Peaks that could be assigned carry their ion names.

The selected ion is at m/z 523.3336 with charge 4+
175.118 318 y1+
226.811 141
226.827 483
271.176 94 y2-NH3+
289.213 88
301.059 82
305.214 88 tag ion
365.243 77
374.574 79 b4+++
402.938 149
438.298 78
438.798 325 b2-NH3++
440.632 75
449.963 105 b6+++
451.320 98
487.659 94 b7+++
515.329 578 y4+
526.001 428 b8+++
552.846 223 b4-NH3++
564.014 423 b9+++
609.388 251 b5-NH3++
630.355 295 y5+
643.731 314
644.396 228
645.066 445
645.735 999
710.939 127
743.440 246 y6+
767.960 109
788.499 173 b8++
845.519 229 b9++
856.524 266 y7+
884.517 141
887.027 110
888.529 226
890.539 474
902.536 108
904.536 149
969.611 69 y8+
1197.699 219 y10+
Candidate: (+304.21)-RK(+304.21)PMILLDNILR
Probability correct: 0.99
Mods: a TMTpro tag on the N-terminus and a TMTpro tag on K2; Monoisotopic mass: 2089.3055 Da; Precursor mass error: -0.1 ppm; Share of listed intensity explained: 49%; Residues whose order the peaks leave open: R1-K2, P3-M4

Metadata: Proteins were subjected to digestion with trypsin. Mass spectrometer: Orbitrap Fusion Lumos.